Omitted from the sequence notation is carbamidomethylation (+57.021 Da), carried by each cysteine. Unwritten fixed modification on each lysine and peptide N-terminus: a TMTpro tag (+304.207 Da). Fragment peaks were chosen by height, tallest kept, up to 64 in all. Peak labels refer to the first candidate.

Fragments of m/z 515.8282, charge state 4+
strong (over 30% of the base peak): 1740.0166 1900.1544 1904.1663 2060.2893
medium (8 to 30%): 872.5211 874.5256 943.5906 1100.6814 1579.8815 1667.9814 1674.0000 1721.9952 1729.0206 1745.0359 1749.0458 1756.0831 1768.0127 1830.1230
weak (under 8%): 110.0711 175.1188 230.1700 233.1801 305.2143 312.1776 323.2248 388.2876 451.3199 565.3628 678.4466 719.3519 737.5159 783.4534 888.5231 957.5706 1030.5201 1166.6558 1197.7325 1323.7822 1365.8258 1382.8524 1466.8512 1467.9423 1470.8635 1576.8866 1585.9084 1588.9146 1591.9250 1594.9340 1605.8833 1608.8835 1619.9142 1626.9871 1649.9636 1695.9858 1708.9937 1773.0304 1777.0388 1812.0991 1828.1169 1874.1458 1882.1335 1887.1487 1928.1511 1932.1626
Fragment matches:
imm H: 110.0711
tag ion: 305.2143
y1: 451.3199
y3: 565.3628
y4: 678.4466
b1: 737.5159
y7: 943.5906
b4-NH3: 1100.6814
b5-NH3: 1197.7325
y10: 1323.7822
b7-NH3: 1365.8258
b7: 1382.8524
precursor: 2060.2893
Best hit: KHSRPPALGGK (90%)
Chemical formula: C74[13C]21H161N21[15N]6O22
Theoretical neutral mass: 2059.2836 Da
Share of listed intensity explained: 18%
Observed mass: 2059.284 Da
Order taken from the database: H2-R4, P5-A7

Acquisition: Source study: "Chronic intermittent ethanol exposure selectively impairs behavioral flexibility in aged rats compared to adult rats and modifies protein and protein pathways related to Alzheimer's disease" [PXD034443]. Sampled organism(s): Rattus norvegicus. Sample conditions: material: hippocampus; time: aged (70 weeks old at start); tmt mix: ethanol gavage and water gavage rats; fraction: 22. Protease for the digest: trypsin. Analysis was carried out on Q Exactive HF.